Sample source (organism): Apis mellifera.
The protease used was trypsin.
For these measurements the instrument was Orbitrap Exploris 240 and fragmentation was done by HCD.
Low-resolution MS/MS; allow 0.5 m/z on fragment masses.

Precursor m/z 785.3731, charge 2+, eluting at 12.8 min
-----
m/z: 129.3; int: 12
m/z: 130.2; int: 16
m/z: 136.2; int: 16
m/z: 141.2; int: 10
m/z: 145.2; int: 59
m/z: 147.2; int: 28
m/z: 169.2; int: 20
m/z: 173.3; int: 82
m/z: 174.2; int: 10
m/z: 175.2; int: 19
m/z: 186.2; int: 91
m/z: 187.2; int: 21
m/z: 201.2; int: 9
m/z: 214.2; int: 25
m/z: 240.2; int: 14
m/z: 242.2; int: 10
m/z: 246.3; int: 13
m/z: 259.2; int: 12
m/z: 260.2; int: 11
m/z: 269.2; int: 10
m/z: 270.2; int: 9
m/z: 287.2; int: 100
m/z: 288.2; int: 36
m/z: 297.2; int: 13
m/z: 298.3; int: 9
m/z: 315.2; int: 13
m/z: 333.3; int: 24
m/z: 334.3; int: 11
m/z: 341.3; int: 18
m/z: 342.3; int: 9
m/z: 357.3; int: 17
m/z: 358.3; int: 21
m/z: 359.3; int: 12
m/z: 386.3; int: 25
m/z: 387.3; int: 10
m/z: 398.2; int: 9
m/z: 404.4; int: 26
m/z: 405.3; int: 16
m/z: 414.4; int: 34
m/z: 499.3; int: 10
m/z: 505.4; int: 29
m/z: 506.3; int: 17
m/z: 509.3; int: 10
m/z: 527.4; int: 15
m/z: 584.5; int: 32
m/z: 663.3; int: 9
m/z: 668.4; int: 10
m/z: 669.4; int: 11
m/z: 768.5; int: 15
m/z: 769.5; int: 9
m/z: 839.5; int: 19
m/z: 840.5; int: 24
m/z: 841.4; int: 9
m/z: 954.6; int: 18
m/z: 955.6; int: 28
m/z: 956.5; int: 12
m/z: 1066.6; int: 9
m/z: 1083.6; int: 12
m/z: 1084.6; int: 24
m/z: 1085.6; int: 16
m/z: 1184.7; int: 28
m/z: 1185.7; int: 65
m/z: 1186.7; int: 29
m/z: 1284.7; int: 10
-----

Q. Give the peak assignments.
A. 147.2: y1 +K, 246.3: y2 +V, 333.3: y3 +S, 404.4: y4 +A, 505.4: y5 +T, 668.4: y6 +Y, 839.5: y8 +GN, 954.6: y9 +D, 1083.6: y10 +E, 1184.7: y11 +T, 173.3: b2 +TA, 287.2: b3 +N, 386.3: b4 +V, 129.3: y1-H2O, 130.2: y1-NH3, 1066.6: y10-NH3, 269.2: b3-H2O, 145.2: a2, 259.2: a3, 358.3: a4, 136.2: immonium Y

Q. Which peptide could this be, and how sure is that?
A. TANVTEDGNYTASVK - 99%

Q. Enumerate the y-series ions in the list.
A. y1, y2, y3, y4, y5, y6, y8, y9, y10 and y11.

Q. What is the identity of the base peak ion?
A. Ion: b3. m/z: 287.2. Corresponds to the first 3 residues (TAN), charge 1+.

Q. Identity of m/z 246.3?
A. m/z 246.3 corresponds to y2, i.e. the last 2 residues (VK), charge 1+.

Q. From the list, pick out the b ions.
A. b2, b3 and b4.